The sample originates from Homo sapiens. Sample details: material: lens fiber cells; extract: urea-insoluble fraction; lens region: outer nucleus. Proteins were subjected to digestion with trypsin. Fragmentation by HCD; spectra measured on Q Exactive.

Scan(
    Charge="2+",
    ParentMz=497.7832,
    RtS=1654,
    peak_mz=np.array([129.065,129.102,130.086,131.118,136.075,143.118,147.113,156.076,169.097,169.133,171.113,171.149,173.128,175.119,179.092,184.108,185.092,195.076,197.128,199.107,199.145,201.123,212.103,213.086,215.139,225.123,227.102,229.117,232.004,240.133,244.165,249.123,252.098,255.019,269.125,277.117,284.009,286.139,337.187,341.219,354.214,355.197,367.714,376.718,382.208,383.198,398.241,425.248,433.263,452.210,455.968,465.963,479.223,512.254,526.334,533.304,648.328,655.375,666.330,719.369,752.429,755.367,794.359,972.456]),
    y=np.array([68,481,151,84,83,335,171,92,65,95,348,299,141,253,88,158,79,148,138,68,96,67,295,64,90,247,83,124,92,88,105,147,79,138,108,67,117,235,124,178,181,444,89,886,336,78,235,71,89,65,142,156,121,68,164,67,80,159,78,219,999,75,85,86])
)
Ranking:
1) [+42.0106]-SLPEKGPPK (prob. 90%)
Modifications: acetylation on the N-terminus
Elemental formula: C45H75N11O14
Calculated mass: 993.5495 Da
Intensity explained: 42%
Bonds covered: 8 of 8
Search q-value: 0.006
Species: Homo sapiens
Neutral mass: 993.552 Da
Ion assignments:
m/z 147.113: y1
m/z 244.165: y2
m/z 341.219: y3
m/z 398.241: y4
m/z 526.334: y5
m/z 655.375: y6
m/z 752.429: y7
m/z 376.718: y7++
m/z 433.263: y8++
m/z 129.102: y1-H2O
m/z 130.086: y1-NH3
m/z 367.714: y7-H2O++
m/z 225.123: b2-H2O
m/z 215.139: a2
m/z 337.187: int PEK-H2O
m/z 355.197: int PEK